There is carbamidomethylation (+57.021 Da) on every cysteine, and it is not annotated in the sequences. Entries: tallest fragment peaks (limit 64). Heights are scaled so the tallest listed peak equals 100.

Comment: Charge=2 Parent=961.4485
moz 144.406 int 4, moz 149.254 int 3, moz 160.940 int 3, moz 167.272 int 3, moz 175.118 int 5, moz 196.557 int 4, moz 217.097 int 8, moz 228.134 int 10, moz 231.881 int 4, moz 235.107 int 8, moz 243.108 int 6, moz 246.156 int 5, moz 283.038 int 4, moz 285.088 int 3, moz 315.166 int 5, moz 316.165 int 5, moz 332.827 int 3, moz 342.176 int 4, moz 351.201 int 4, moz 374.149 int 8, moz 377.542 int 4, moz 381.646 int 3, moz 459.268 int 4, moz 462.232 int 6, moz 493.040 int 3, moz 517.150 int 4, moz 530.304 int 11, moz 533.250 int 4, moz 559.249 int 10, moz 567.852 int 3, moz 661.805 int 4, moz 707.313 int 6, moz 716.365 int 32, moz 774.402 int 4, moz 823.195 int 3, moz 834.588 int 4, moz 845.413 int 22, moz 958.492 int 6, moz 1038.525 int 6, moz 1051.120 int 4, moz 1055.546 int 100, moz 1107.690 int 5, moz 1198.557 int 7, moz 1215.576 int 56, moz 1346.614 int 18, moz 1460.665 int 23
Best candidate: FSVQNMCPIEGEANVAR
Probability correct: 99%
Next best: none
Precursor error: +0.1 ppm
Share of listed intensity explained: 82%
Source protein: Aminoacyl tRNA synthetase complex interacting multifunctional protein 2 (AIMP2, A0A671XE01)
Location: 202-218
Species: Sparus aurata
Neutral mass: 1920.882 Da
Stretches of unproven order: F1-S2, V3-Q4, G11-E12, N14-V15
Peak assignments:
y1 175.118
b2-H2O 217.097
internal VQ 228.134
b2 235.107
internal QN 243.108
y2 246.156
internal SVQ 315.166
b3-H2O 316.165
internal VQN 342.176
internal QNM 374.149
y4 459.268
b4 462.232
y5 530.304
b5-NH3 559.249
b6 707.313
y7 716.365
y8 845.413
y9 958.492
y10-NH3 1038.525
y10 1055.546
y11-NH3 1198.557
y11 1215.576
y12 1346.614
y13 1460.665

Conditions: The sample was prepared from Sparus aurata. Sample conditions: material: liver; trial: net handling; time: 45 days. The proteins underwent trypsin digestion. The measurements were made on Q Exactive.